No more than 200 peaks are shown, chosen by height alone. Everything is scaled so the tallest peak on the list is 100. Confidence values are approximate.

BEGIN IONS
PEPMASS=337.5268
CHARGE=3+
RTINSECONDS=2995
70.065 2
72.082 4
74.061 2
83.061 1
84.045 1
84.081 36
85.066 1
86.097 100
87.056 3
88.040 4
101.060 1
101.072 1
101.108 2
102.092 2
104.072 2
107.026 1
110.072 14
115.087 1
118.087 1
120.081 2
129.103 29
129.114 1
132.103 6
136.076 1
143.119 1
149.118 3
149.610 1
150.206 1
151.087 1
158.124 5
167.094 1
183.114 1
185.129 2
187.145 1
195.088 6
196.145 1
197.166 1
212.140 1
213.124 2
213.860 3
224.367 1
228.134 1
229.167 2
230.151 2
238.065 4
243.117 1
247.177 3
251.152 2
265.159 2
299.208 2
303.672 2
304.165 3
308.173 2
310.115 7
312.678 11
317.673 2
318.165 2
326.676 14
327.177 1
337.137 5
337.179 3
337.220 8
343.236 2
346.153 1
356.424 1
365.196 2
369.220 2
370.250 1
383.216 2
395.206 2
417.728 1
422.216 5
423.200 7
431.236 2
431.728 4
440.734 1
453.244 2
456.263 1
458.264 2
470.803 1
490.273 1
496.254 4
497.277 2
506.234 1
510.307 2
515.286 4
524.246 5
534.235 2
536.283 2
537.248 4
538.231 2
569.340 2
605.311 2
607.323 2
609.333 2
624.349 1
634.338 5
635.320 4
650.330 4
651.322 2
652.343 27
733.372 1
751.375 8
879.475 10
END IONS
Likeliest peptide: KTIDGHINL
Reliability: confident, 99%
Other contenders: nothing close
Modifications: none
Theoretical neutral mass: 1009.5556 Da
Matched intensity: 63%
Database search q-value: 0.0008
Observed mass: 1009.559 Da
Explained peaks: 74.061 is immonium T, 84.081 is immonium K-17, 86.097 is immonium L/I, 87.056 is immonium N, 88.040 is immonium D, 101.108 is a(1), 110.072 is immonium H, 132.103 is y(1), 167.094 is int(GH-28), 195.088 is int(GH), 212.140 is b(2)-18, 213.124 is b(2)-17, 228.134 is y(2)-18, 230.151 is b(2), 251.152 is int(HI), 308.173 is int(GHI), 310.115 is int(DGH), 317.673 is b(6)-18^2, 318.165 is b(6)-17^2, 326.676 is b(6)^2, 327.177 is b(6)^2 M+1, 343.236 is b(3), 365.196 is int(HIN), 383.216 is b(7)^2, 422.216 is int(GHIN), 423.200 is int(IDGH), 431.236 is b(8)-18^2, 431.728 is b(8)-17^2, 458.264 is b(4), 497.277 is b(5)-18, 515.286 is b(5), 536.283 is y(5)-17, 624.349 is a(6), 634.338 is b(6)-18, 635.320 is b(6)-17, 650.330 is y(6)-18, 652.343 is b(6), 879.475 is b(8)

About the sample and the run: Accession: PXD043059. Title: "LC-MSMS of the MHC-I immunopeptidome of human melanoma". The material is from Homo sapiens. Sample conditions: extract: MHC class I immunoprecipitated peptides. Digestion: none; peptides measured without protease treatment. For these measurements the instrument was orbitrap.